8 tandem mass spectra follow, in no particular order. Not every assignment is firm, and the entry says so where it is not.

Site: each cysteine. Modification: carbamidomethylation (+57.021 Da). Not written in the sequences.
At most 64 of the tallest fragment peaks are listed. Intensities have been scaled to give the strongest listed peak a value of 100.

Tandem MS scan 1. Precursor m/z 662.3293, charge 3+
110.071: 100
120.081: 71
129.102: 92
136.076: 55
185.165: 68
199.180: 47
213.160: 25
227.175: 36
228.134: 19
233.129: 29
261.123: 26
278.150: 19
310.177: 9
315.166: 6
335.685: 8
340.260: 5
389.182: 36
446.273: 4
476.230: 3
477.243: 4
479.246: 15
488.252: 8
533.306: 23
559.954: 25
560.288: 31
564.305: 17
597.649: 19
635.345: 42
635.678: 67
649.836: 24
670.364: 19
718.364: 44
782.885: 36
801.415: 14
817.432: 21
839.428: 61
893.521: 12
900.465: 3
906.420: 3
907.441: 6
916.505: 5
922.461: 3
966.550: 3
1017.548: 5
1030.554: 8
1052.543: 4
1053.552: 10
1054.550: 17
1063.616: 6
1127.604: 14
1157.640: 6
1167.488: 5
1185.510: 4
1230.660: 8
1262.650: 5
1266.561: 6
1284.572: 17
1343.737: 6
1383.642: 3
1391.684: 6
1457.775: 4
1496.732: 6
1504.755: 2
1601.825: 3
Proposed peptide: no reliable match

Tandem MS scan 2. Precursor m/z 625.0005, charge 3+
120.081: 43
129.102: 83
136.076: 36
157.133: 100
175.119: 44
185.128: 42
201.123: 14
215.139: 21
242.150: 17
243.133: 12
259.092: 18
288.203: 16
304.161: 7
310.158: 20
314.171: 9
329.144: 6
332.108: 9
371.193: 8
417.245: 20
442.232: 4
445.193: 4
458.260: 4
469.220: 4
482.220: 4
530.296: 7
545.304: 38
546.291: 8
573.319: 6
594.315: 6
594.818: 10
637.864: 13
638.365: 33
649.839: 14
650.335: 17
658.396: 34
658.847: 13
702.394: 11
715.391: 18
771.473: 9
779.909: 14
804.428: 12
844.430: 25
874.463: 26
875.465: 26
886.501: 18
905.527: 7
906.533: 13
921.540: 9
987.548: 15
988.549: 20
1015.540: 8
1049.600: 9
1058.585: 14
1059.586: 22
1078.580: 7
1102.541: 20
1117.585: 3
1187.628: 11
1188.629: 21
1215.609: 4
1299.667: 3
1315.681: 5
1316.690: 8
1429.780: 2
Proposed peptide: AEKTEVLSEDLLQIER
Conf.: confident, 98%
Precursor mass error: -2.3 ppm; Explained intensity: 17%; Bonds covered: 8 of 15; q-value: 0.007; Stretches of unproven order: A1-S8
Matched peaks: 175.119 (y1); 304.161 (y2); 417.245 (y3); 545.304 (y4); 658.396 (y5); 771.473 (y6); 886.501 (y7); 1015.540 (y8); 1215.609 (b11)

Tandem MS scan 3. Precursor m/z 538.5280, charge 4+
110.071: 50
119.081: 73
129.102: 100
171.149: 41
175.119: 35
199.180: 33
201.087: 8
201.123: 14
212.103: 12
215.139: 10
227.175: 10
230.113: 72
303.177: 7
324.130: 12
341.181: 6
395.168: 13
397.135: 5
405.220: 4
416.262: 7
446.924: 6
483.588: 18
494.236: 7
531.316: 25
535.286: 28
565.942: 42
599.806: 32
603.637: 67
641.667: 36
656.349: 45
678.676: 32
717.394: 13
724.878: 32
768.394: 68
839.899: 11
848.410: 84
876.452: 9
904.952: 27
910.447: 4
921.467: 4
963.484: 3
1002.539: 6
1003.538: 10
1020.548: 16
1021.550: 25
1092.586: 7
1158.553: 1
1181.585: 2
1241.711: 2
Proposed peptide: TQILCSHLEGHRVTWTGR
Conf.: confident, 98%
Precursor mass error: +1.2 ppm; Explained intensity: 59%; Bonds covered: 9 of 17; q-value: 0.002; Stretches of unproven order: T1-Q2, G10-G17
Matched peaks: 110.071 (H immonium); 175.119 (y1); 199.180 (internal-IL-28); 201.123 (internal-VT); 212.103 (b2-18); 227.175 (internal-IL); 230.113 (b2); 324.130 (internal-EGH); 483.588 (y12^3); 535.286 (y9^2); 565.942 (y14^3); 599.806 (y10^2); 603.637 (y15^3); 656.349 (y11^2); 724.878 (y12^2); 768.394 (y13^2); 839.899 (y14-17^2); 848.410 (y14^2); 904.952 (y15^2); 1181.585 (y10-17)

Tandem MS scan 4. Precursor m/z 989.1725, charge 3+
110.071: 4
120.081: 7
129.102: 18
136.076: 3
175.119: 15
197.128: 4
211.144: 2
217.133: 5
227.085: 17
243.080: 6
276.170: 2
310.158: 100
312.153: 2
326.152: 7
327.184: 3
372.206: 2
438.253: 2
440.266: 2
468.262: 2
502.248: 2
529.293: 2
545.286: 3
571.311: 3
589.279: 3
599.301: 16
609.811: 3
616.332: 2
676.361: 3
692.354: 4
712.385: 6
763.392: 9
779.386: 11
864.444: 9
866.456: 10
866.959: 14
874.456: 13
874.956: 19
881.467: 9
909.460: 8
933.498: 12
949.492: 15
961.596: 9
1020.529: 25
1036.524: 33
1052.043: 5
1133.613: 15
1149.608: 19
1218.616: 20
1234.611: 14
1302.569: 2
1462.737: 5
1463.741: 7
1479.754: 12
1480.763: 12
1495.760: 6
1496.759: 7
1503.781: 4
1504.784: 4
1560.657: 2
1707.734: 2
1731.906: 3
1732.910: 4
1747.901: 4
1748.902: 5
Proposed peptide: unidentified

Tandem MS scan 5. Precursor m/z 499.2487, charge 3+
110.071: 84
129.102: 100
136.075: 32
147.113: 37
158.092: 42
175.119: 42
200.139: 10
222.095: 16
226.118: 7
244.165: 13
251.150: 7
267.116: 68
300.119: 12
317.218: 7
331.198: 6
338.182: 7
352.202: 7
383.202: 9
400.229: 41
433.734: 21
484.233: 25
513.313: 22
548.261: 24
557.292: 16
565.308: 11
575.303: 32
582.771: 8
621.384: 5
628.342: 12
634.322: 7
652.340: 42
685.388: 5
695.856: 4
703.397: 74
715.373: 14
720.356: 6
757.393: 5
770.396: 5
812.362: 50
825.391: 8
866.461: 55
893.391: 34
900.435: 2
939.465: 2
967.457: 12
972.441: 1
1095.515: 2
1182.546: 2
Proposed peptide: none found

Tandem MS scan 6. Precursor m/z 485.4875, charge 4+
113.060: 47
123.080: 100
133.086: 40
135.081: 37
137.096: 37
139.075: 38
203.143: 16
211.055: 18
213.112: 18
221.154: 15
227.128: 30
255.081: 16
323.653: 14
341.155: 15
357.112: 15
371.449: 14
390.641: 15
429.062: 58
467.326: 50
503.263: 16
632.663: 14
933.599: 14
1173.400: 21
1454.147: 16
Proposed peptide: unknown

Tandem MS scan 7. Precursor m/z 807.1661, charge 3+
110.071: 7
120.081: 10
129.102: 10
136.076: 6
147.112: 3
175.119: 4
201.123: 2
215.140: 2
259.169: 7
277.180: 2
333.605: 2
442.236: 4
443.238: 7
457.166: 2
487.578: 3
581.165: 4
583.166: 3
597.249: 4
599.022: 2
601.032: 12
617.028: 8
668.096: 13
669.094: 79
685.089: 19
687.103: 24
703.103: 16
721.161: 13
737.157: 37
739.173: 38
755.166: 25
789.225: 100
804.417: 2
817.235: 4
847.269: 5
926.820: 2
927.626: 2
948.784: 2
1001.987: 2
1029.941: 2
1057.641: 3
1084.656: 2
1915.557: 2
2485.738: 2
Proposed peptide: unidentified

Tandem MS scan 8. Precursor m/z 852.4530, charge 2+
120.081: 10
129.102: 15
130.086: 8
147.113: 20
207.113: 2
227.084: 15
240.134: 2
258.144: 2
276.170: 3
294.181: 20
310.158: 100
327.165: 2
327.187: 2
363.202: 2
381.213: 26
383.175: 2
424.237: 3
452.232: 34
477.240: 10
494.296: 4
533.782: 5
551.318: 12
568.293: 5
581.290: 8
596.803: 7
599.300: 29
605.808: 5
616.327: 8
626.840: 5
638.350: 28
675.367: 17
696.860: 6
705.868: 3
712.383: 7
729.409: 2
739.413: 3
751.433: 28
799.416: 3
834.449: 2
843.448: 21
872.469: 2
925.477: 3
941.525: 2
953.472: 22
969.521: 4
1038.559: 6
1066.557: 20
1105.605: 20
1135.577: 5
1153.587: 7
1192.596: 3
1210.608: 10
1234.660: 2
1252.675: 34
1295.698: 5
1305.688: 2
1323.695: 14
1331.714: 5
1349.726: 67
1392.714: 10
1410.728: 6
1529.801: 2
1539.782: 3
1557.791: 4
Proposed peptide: no peptide assigned

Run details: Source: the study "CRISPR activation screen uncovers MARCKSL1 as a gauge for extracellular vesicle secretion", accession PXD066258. Sample: Homo sapiens. Proteins were subjected to digestion with trypsin. The technique used to fragment the peptides was HCD.